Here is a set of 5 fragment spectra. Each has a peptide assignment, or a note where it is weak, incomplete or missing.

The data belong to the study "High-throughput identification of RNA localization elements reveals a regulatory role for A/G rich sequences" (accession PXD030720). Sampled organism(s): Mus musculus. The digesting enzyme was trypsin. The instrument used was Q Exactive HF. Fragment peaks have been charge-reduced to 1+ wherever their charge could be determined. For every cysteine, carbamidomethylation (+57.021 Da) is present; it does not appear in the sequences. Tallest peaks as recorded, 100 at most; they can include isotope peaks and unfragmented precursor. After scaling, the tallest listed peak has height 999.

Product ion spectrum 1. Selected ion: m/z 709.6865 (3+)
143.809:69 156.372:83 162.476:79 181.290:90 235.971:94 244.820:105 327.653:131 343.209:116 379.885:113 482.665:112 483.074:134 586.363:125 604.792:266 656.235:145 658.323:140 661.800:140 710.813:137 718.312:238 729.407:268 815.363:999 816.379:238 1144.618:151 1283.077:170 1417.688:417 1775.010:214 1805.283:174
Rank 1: GEGTGPPLPLPPAQPGAEGGGDR
Assignment confidence: tentative, 60%
Other possibilities: nothing close
Annotation:
718.31	y_8
815.36	y_9 +P
604.79	y_13^2

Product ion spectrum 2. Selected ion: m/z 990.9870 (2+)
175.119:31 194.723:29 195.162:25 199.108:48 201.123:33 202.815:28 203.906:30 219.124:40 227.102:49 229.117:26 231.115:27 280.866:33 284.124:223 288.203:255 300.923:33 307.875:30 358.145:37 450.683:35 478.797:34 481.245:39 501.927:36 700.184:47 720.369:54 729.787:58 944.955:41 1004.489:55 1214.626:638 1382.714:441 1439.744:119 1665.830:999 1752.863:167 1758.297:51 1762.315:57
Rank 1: DLSPEGPAPLTEEELDLR
Assignment confidence: good, 90%
Other possibilities: nothing close
Annotation:
175.12	y_1 +R
288.20	y_2 +L
1004.49	y_8
1214.63	y_10 +PL
1382.71	y_12 +PA
1439.74	y_13 +G
720.37	y_13^2
1665.83	y_15 +PE
1752.86	y_16 +S
229.12	b_2 +DL
201.12	a_2
199.11	int. PE-28
227.10	int. PE
284.12	int. PEG

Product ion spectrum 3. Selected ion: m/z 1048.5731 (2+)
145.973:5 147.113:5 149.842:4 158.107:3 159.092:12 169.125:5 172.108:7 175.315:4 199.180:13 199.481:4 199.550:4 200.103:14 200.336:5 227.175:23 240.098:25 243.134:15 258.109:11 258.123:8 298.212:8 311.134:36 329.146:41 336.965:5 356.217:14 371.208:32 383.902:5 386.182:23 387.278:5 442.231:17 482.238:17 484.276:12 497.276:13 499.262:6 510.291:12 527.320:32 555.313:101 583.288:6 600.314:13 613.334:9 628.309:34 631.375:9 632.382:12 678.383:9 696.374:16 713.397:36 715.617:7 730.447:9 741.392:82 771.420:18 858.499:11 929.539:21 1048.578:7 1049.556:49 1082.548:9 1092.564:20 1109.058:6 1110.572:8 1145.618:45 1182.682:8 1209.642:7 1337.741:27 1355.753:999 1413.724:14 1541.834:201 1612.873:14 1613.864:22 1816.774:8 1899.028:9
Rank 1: LLEQAWPLSEAQVQASVVK
Assignment confidence: good, 90%
Other possibilities: nothing close
Annotation:
147.11	y_1 +K
631.38	y_6
730.45	y_7 +V
858.50	y_8 +Q
929.54	y_9 +A
1145.62	y_11 +SE
1355.75	y_13 +PL
678.38	y_13^2
1541.83	y_14 +W
771.42	y_14^2
1612.87	y_15 +A
227.18	b_2 +LL
356.22	b_3 +E
484.28	b_4 +Q
555.31	b_5 +A
741.39	b_6 +W
1337.74	y_13-18
199.18	a_2
527.32	a_5
713.40	a_6
1048.58	parent^2
172.11	int. QA-28
200.10	int. QA
240.10	int. EQ-18
243.13	int. LE
258.11	int. EQ
258.12	int. AW
311.13	int. EQA-18
329.15	int. EQA
386.18	int. QAW
442.23	int. LEQA
159.09	immonium W
1613.86	y_15 iso1

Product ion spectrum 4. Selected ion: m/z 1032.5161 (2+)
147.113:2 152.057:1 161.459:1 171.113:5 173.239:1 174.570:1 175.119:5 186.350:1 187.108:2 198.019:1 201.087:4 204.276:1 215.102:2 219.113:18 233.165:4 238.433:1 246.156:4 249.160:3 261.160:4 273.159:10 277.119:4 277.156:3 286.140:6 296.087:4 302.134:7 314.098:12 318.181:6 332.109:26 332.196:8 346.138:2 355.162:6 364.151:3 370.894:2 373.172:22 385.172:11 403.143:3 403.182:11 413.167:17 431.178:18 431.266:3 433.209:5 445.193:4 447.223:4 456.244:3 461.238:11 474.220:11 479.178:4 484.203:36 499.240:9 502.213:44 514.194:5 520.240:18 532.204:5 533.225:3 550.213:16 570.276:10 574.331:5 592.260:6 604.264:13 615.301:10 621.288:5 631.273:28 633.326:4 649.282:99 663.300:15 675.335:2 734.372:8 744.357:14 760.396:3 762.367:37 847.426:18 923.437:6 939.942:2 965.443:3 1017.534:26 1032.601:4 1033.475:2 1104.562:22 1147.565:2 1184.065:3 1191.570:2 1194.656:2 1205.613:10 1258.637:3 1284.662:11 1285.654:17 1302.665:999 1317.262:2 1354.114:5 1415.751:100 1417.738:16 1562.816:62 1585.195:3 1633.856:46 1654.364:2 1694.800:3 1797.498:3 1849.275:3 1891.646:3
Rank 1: ESDVAFIPTSGLSGENLTAR
Assignment confidence: good, 90%
Other possibilities: nothing close
Annotation:
175.12	y_1 +R
246.16	y_2 +A
574.33	y_5 +NLT
760.40	y_7 +GE
847.43	y_8 +S
1017.53	y_10 +GL
1104.56	y_11 +S
1205.61	y_12 +T
1302.67	y_13 +P
1415.75	y_14 +I
1562.82	y_15 +F
1633.86	y_16 +A
332.11	b_3 +ESD
431.18	b_4 +V
502.21	b_5 +A
649.28	b_6 +F
762.37	b_7 +I
1284.66	y_13-18
314.10	b_3-18
413.17	b_4-18
484.20	b_5-18
631.27	b_6-18
744.36	b_7-18
403.18	a_4
474.22	a_5
621.29	a_6
734.37	a_7
171.11	int. VA
187.11	int. DV-28
215.10	int. DV
219.11	int. AF
233.17	int. FI-28
261.16	int. FI
286.14	int. DVA
302.13	int. SDV
318.18	int. VAF
332.20	int. AFI
373.17	int. SDVA
431.27	int. VAFI
433.21	int. DVAF
456.24	int. PTSGL

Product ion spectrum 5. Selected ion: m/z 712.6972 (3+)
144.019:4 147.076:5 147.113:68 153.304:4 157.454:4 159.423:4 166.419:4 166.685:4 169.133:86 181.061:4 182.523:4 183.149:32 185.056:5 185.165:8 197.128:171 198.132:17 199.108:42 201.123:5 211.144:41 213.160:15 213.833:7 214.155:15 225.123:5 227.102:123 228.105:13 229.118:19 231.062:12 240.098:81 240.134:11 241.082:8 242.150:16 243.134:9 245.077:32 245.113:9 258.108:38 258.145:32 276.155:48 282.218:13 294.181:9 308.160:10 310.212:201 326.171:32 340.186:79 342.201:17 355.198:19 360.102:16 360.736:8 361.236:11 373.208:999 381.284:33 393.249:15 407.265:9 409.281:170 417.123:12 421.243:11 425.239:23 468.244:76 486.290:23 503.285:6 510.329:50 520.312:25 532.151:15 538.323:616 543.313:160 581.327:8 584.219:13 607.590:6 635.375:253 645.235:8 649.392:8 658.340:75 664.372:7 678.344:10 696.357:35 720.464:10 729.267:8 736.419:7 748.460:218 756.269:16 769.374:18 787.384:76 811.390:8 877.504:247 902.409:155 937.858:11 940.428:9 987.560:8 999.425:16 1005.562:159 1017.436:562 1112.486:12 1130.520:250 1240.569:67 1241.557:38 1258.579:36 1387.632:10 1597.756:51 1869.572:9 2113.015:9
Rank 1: PVIVEPLEQLDDEDGLPEK picked at isotope +1
Assignment confidence: good, 90%
Other possibilities: nothing close
Annotation:
147.11	y_1 +K
276.16	y_2 +E
373.21	y_3 +P
486.29	y_4 +L
543.31	y_5 +G
658.34	y_6 +D
787.38	y_7 +E
902.41	y_8 +D
1017.44	y_9 +D
1130.52	y_10 +L
1258.58	y_11 +Q
1387.63	y_12 +E
1597.76	y_14 +PL
197.13	b_2 +PV
310.21	b_3 +I
409.28	b_4 +V
538.32	b_5 +E
635.38	b_6 +P
748.46	b_7 +L
877.50	b_8 +E
1005.56	b_9 +Q
258.15	y_2-18
355.20	y_3-18
769.37	y_7-18
999.43	y_9-18
1240.57	y_11-18
520.31	b_5-18
169.13	a_2
282.22	a_3
381.28	a_4
510.33	a_5
720.46	a_7
183.15	int. PL-28
185.17	int. VI-28
199.11	int. EP-28
201.12	int. VE-28
211.14	int. PL
213.16	int. VI
214.16	int. QL-28
225.12	int. LE-18
227.10	int. EP
229.12	int. VE
231.06	int. DD
240.10	int. EQ-18
242.15	int. QL
243.13	int. LE
245.08	int. DE
258.11	int. EQ
308.16	int. VEP-18
326.17	int. VEP
340.19	int. EPL
342.20	int. IVE
360.10	int. DDE
417.12	int. DEDG
468.24	int. PLEQ
581.33	int. PLEQL
696.36	int. PLEQLD
198.13	b_2 iso1
228.11	int. EP iso1